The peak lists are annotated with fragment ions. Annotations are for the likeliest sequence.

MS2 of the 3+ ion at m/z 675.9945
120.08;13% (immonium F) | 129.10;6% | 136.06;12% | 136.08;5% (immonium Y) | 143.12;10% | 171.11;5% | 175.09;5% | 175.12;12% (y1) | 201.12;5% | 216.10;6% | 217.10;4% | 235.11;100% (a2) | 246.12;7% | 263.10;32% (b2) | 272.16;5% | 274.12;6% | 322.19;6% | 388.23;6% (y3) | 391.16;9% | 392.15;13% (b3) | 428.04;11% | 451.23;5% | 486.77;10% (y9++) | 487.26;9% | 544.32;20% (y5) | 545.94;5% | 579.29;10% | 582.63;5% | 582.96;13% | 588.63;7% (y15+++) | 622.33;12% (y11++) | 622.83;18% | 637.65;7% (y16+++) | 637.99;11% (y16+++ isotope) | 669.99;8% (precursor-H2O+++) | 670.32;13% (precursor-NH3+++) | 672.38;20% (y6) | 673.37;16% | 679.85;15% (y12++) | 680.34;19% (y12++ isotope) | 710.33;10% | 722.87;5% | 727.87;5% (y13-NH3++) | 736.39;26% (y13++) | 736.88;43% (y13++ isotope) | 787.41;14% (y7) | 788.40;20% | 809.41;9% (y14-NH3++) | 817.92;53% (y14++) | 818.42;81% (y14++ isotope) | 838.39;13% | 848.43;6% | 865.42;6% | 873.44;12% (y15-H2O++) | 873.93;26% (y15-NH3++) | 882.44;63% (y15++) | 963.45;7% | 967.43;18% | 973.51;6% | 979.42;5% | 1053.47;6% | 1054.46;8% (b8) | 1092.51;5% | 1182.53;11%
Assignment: DFQ[Deamidated]YIDRDGKDQGVNVR
Confidence in the match: 0.90
Other candidates: DFQYIDRDGKDQ[Deamidated]GVNVR (0.05)
Positional isomers that this scan does not fully resolve.
PTMs: deamidation on Q3
Calculated monoisotopic mass: 2024.9552 Da
Bond coverage: 12 of 16
Protein: Epsin-3 (EPN3, Q9H201)
Residues: 108-124
Protein's organism: Homo sapiens
Measured neutral mass: 2024.962 Da
Residues the ladder does not order: R7-D8, G9-K10, G13-V14, N15-V16

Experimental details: Organism of origin: Homo sapiens. Proteolysis was carried out with trypsin. The method of fragmentation was HCD.